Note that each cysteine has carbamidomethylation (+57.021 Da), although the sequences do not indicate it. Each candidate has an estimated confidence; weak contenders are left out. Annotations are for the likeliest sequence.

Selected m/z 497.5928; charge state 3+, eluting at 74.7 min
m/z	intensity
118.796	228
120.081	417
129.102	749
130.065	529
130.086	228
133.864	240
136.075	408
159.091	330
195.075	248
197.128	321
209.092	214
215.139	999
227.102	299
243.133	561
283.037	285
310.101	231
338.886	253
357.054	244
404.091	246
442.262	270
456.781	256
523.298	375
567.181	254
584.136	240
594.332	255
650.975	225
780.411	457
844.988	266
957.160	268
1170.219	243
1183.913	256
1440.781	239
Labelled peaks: 523.30 [y4], 594.33 [y5], 780.41 [y6], 243.13 [b2], 129.10 [y1-H2O], 130.09 [y1-NH3], 215.14 [a2], 136.08 [Imm-Y], 159.09 [Imm-W]
Plausible peptides:
1. LEIEPEWAYGRK (high, 90%)
PTMs: none
Molecular formula: C69H103N17O20
Share of listed intensity explained: 41%
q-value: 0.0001
Source protein: peptidylprolyl isomerase (FKBP3, A0A671YNT9)
Position in protein: 188-199
Organism: Sparus aurata
Observed mass: 1489.757 Da

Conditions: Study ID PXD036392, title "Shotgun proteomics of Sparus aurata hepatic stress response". This one is from Sparus aurata. Recorded for this sample: material: liver; trial: overcrowding; time: 54 days. Digestion of the proteins employed trypsin. These spectra were measured on Q Exactive.